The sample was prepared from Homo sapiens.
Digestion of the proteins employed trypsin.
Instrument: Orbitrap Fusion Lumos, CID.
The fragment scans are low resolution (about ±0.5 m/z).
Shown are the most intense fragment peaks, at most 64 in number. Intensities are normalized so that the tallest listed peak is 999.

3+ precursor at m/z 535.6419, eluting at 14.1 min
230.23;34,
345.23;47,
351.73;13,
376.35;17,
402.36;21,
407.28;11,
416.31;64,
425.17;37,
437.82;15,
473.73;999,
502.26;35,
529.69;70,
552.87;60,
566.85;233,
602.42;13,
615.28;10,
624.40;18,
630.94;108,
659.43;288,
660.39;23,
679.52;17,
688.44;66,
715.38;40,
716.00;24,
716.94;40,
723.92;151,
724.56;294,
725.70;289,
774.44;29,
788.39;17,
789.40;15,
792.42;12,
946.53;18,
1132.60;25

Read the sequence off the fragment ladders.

Precursor record: m/z 535.6419 | charge 3+ | neutral mass 1603.904 Da.

We read the y series from the C-terminus, starting from water plus a proton (19.018):
y1 376.35: +357.33 = K(+229.16)
y3 602.42: +226.07 = a gap that fits E + P, or L/I + L/I (order open)
y4 659.43: +57.01 = G
y5 774.44: +115.01 = D
From the end of the y ladder to the whole peptide (MH+): 830.47 = residues left unassigned

Reading the b ions from the N-terminus, with a proton (1.007) as the start:
b1 345.23: +344.22 = D with the terminal +229.16
b 946.53: +601.30 = residues left unassigned
b 1132.60: +186.07 = a gap that fits W, or A + D, or E + G, or S + V (order open)
MH+ minus water minus the last b ion: 454.30 = a gap that fits K(+229.16) + P (order open)

The complement of y 774.44 lies 486.25 from b 345.23: a gap that fits E + K(+229.16) (order open)
The complement of y 602.42 lies 129.10 from b 1132.60: E
The complement of y 376.35 lies 96.97 from b 1132.60: P

Sequence with mass gaps: [TMT6plex]-D<gap 486.25>DGEPK[TMT6plex].

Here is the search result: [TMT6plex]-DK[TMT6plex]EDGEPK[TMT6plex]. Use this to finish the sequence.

- K[TMT6plex]E: calculated 486.300, observed 486.25
Whole peptide: calculated 1603.903 Da, measured 1603.904.

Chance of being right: 99%
Peak identities:
mz,ion
345.23,b1
376.35,y1
416.31,b3^2+
473.73,b4^2+
502.26,b5^2+
529.69,precursor-H2O^3+
566.85,b6^2+
602.42,y3
630.94,y7^2+
659.43,y4
660.39,y4 isotope
774.44,y5
946.53,b4
1132.60,b6